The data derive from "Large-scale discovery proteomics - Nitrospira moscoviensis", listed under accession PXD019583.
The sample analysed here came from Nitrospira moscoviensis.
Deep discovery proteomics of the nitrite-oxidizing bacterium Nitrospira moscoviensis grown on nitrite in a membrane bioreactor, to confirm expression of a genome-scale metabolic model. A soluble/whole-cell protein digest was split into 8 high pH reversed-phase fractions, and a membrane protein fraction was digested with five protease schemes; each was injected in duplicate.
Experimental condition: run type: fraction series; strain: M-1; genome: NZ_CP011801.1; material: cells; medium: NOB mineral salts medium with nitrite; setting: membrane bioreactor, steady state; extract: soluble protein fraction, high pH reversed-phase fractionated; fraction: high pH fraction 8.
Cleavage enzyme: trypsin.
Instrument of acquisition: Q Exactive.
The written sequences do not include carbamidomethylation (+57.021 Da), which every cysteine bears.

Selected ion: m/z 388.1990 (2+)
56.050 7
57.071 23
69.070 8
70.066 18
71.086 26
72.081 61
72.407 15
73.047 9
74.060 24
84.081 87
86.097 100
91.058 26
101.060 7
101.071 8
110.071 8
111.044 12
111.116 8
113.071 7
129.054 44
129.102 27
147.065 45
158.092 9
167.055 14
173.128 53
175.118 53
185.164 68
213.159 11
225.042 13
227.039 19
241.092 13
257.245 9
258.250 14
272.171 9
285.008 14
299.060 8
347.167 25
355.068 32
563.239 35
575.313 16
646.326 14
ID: VITDGDR (0.65)
Measured neutral mass: 774.383 Da
Fragment annotation:
| m/z | ion |
|---|---|
| 72.08 | imm. V |
| 74.06 | imm. T |
| 86.10 | imm. L/I |
| 158.09 | y1-NH3 |
| 175.12 | y1 |
| 185.16 | a2 |
| 213.16 | b2 |
| 347.17 | y3 |
| 563.24 | y5 |